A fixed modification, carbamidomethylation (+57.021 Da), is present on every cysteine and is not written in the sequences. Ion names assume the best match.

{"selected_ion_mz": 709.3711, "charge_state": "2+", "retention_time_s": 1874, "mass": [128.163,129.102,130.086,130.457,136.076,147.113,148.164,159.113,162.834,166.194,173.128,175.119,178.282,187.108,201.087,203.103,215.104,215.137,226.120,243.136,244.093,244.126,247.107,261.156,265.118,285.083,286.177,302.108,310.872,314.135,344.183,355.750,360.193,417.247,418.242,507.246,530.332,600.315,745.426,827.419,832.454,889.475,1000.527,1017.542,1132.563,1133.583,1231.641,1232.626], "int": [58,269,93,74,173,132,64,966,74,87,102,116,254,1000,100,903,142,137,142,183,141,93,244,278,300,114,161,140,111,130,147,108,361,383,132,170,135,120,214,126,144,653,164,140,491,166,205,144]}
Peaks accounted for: 129.102 y1-18, 130.086 y1-17, 147.113 y1, 159.113 a2, 187.108 b2, 215.104 internal VD, 244.093 internal DQ, 244.126 y2-17, 261.156 y2, 286.177 b3, 417.247 y4, 530.332 y5, 745.426 y7, 832.454 y8, 889.475 y9, 1017.542 y10, 1132.563 y11, 1231.641 y12
Matches:
1. SVVDQGSTNLGVNK: 0.99
Modified residues: none
Theoretical neutral mass: 1416.7209 Da
Precursor error: +4.8 ppm
Bonds covered: 10 of 13
Measured neutral mass: 1416.728 Da
Cleavage: one end was not made by the enzyme

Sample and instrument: Sample conditions: organism: Colpophyllia natans; material: coral nubbin (tissue with skeleton). Digestion protease: trypsin. The instrument used was Orbitrap Fusion Lumos.